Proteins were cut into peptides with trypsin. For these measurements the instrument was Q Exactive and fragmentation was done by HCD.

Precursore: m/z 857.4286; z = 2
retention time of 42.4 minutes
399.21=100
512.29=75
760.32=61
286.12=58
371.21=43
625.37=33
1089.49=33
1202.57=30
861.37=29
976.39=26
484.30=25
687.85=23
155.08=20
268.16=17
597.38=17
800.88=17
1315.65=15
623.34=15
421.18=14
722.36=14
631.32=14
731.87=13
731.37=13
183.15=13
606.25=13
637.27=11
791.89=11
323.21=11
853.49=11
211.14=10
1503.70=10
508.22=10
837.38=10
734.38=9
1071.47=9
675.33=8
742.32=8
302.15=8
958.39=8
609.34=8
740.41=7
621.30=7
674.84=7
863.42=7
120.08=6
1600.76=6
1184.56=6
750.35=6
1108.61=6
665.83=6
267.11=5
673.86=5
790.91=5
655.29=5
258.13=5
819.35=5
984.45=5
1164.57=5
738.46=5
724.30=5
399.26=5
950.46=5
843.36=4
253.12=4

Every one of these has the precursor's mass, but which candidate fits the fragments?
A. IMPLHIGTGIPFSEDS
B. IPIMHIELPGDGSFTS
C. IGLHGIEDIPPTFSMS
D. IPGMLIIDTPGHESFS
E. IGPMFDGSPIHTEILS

D
The number of matched b and y ions is 2 for A, 4 for B, 2 for C, 22 for D and 5 for E.

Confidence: near certain, 99%
Fragment assignments:
| m/z | ion |
|---|---|
| 120.08 | imm. F |
| 155.08 | int(PG) |
| 183.15 | a2 |
| 211.14 | b2 |
| 253.12 | y2 |
| 268.16 | b3 |
| 286.12 | int(PGM) |
| 302.15 | int(GML) |
| 371.21 | a4 |
| 399.21 | b4 |
| 421.18 | int(PGHE) |
| 484.30 | a5 |
| 508.22 | int(PGHES) |
| 512.29 | b5 |
| 597.38 | a6 |
| 606.25 | y5 |
| 623.34 | b12²⁺ |
| 625.37 | b6 |
| 655.29 | int(PGHESF) |
| 687.85 | b13²⁺ |
| 722.36 | b14-H2O²⁺ |
| 731.37 | b14²⁺ |
| 731.87 | b14²⁺ M+1 |
| 738.46 | b7 |
| 742.32 | y7-H2O |
| 760.32 | y7 |
| 791.89 | y15-H2O²⁺ |
| 800.88 | y15²⁺ |
| 843.36 | y8-H2O |
| 853.49 | b8 |
| 861.37 | y8 |
| 958.39 | y9-H2O |
| 976.39 | y9 |
| 1071.47 | y10-H2O |
| 1089.49 | y10 |
| 1108.61 | b11 |
| 1184.56 | y11-H2O |
| 1202.57 | y11 |
| 1315.65 | y12 |
| 1503.70 | y14 |
| 1600.76 | y15 |